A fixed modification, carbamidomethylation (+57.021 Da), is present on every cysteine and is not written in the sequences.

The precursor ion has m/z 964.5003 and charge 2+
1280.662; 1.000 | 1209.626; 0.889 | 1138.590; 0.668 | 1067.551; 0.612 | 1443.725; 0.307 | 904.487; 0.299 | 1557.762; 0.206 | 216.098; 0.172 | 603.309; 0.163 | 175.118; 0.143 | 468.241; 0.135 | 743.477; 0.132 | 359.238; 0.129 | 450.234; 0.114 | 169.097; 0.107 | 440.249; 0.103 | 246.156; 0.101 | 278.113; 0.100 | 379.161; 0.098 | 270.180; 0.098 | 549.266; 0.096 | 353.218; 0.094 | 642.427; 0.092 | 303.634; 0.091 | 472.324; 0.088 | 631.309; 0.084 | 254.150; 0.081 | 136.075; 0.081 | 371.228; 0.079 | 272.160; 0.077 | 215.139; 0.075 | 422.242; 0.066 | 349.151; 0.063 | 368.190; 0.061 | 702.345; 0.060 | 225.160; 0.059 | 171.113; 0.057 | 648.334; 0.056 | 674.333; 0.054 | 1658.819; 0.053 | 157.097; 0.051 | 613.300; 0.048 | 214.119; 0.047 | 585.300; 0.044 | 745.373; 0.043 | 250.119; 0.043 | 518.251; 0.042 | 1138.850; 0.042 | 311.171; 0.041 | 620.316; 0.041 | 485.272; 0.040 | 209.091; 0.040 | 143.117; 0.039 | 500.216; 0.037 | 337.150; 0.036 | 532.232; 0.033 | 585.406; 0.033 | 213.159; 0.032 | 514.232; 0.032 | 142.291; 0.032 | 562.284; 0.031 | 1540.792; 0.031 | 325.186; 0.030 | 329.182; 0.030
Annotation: no ion series assigned
First choice: no reliable match

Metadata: The study's record names Caenorhabditis elegans and Homo sapiens. Proteins were proteolysed with trypsin. The instrument in this experiment was Q Exactive HF; ions were fragmented by HCD.